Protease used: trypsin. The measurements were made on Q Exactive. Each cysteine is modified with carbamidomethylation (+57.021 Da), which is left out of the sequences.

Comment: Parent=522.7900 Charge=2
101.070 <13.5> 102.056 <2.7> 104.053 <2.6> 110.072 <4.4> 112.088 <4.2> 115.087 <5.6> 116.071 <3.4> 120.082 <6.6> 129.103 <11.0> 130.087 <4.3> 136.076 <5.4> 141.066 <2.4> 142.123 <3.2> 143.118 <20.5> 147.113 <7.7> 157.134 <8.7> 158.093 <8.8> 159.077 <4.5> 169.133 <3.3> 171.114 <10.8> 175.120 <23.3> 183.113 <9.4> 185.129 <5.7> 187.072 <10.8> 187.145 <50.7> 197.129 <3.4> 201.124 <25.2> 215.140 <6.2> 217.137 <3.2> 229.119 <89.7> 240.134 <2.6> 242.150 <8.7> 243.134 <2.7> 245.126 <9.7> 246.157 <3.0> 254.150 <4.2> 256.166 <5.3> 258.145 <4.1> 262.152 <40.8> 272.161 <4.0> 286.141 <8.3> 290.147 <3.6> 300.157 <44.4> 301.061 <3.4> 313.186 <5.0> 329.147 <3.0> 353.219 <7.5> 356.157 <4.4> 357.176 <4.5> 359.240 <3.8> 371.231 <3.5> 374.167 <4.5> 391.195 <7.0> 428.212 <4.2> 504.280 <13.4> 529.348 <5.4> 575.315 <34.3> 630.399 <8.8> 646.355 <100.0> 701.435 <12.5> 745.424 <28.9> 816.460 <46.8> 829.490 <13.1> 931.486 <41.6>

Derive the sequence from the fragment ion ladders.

For the precursor at m/z 522.7900 in charge state 2+, the neutral mass is 1043.565 Da.

The y series goes from the C-terminus, and its starting value is water plus a proton (19.018):
y1 175.120: +156.102 = R
y2 262.152: +87.032 = S
y3 391.195: +129.043 = E
y4 504.280: +113.085 = L/I
y5 575.315: +71.035 = A
y6 646.355: +71.040 = A
y7 745.424: +99.069 = V
y8 816.460: +71.036 = A
y9 931.486: +115.026 = D
Delta (MH+ - last y): 113.09 = L/I

b series from the N-terminal end, starting value H+ (1.007):
b2 229.119: +228.112 = tentatively D + L/I, or E + V, or M + P, order unknown
b3 300.157: +71.038 = A

The matched peptide reads IDAVAAIESR and has a calculated mass of 1043.561 Da. The steps do not tell L from I, so the letters chosen there are not shown by the ladders.

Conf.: 99%
Fragment matches:
102.06	E immonium
112.09	R-NH3 immonium
143.12	internal-AV-CO
157.13	internal-AI-CO
158.09	y1-NH3
159.08	internal-DA-CO
171.11	internal-AV
175.12	y1
185.13	internal-AI
187.07	internal-DA
201.12	a2
229.12	b2
242.15	internal-AVA
243.13	internal-IE
245.13	y2-NH3
256.17	internal-AAI
262.15	y2
272.16	a3
286.14	internal-DAV
300.16	b3
313.19	internal-AVAA
357.18	internal-DAVA
374.17	y3-NH3
391.20	y3
504.28	y4
575.32	y5
646.36	y6
745.42	y7
816.46	y8
931.49	y9
Looks chimeric with: TLQATGLLAR (2+, m/z 522.32): b2 215.14, y2 246.16, y3 359.24, y5 529.35, y6 630.40, y7 701.44, y8 829.49